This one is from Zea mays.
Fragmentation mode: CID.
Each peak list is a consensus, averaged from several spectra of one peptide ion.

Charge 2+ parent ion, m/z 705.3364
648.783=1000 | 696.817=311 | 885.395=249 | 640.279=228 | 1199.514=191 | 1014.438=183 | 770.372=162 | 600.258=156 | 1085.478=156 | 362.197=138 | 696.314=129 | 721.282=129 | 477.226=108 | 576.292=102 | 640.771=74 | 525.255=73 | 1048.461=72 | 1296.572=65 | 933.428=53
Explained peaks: 362.197 (y3 +QSK), 477.226 (y4 +D), 576.292 (y5 +V), 770.372 (y7 +GH), 885.395 (y8 +D), 1014.438 (y9 +E), 1085.478 (y10 +A), 1199.514 (y11 +N), 600.258 (y11^2+), 1296.572 (y12 +P), 648.783 (y12^2+), 525.255 (b5), 640.279 (b6 +D), 933.428 (b9 +GHV), 1048.461 (b10 +D), 696.314 (precursor-H2O^2+), 696.817 (precursor-NH3^2+)
Rank 1: LPNAEDGHVDQSK (99%)
Modifications: none | Formula: C58H92N18O23 | Intensity explained: 94% | Order not fixed by the main ion series: G7-H8, Q11-K13